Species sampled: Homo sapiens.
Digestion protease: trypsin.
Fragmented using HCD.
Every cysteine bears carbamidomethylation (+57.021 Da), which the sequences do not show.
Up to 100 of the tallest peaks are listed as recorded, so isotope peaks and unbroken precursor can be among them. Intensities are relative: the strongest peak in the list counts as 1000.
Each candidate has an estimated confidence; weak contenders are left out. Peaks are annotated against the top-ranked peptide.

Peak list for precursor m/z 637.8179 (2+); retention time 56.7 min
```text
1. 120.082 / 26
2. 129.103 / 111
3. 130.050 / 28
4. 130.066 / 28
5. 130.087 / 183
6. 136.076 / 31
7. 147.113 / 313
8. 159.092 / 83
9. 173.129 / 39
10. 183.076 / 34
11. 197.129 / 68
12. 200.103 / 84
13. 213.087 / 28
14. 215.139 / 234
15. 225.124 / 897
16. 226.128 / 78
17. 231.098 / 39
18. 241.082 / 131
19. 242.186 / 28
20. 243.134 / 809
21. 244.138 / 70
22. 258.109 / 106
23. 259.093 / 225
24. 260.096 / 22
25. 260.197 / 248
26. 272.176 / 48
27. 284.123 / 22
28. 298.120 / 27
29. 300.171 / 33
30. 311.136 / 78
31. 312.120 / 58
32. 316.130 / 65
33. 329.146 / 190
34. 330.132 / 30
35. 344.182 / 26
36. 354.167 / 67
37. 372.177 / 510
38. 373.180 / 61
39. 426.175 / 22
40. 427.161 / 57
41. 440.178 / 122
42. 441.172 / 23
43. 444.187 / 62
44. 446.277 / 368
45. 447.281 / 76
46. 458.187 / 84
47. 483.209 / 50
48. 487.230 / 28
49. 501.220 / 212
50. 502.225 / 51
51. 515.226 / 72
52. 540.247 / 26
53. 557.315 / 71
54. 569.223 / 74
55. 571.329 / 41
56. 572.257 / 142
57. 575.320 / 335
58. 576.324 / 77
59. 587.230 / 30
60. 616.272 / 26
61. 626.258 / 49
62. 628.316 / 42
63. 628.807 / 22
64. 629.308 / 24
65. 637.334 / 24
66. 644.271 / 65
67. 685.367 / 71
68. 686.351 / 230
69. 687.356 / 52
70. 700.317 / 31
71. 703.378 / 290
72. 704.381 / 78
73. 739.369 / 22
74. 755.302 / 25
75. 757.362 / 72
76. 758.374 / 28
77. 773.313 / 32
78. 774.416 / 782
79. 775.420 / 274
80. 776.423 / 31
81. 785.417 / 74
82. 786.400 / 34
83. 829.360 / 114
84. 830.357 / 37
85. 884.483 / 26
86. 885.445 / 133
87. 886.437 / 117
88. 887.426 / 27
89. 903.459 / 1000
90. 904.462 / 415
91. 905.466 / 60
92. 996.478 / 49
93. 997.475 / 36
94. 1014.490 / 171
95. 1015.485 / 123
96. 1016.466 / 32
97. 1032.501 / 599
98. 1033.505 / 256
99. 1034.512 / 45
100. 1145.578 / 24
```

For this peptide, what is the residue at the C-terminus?
The residue is lysine (K).

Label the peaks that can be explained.
m/z 129.10: y1-18
m/z 130.05: b1
m/z 130.09: y1-17
m/z 147.11: y1
m/z 159.09: imm W
m/z 200.10: AQ internal
m/z 215.14: a2
m/z 225.12: b2-18
m/z 226.13: b2-18 isotope
m/z 231.10: EE-28 internal
m/z 241.08: EE-18 internal
m/z 242.19: y2-18
m/z 243.13: b2
m/z 244.14: b2 isotope
m/z 258.11: QE internal
m/z 259.09: EE internal
m/z 260.10: EE internal isotope
m/z 260.20: y2
m/z 272.18: WL-28 internal
m/z 298.12: EW-18 internal
m/z 300.17: WL internal
m/z 311.14: EAQ-18 internal
m/z 312.12: EEA-18 internal
m/z 316.13: EW internal
m/z 329.15: EAQ internal
m/z 330.13: EEA internal
m/z 344.18: a3
m/z 354.17: b3-18
m/z 372.18: b3
m/z 373.18: b3 isotope
m/z 426.18: QEW-18 internal
m/z 444.19: QEW internal
m/z 446.28: y3
m/z 447.28: y3 isotope
m/z 458.19: EEAQ internal
m/z 483.21: b4-18
m/z 501.22: b4
m/z 502.23: b4 isotope
m/z 515.23: AQEW internal
m/z 557.32: y4-18
m/z 572.26: b5
m/z 575.32: y4
m/z 576.32: y4 isotope
m/z 628.81: precursor-18^2
m/z 629.31: precursor-17^2
m/z 685.37: y5-18
m/z 686.35: y5-17
m/z 687.36: y5-17 isotope
m/z 700.32: b6
m/z 703.38: y5
m/z 704.38: y5 isotope
m/z 774.42: y6
m/z 775.42: y6 isotope
m/z 776.42: y6 2nd isotope
m/z 829.36: b7
m/z 830.36: b7 isotope
m/z 885.45: y7-18
m/z 886.44: y7-17
m/z 903.46: y7
m/z 904.46: y7 isotope
m/z 905.47: y7 2nd isotope
m/z 1014.49: y8-18
m/z 1015.49: y8-18 isotope
m/z 1032.50: y8
m/z 1033.51: y8 isotope
m/z 1034.51: y8 2nd isotope
m/z 1145.58: y9

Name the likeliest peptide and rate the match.
[+42.0106]-SLEEAQEWLK, high, 99%

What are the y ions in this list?
y1, y2, y3, y4, y5, y6, y7, y8 and y9.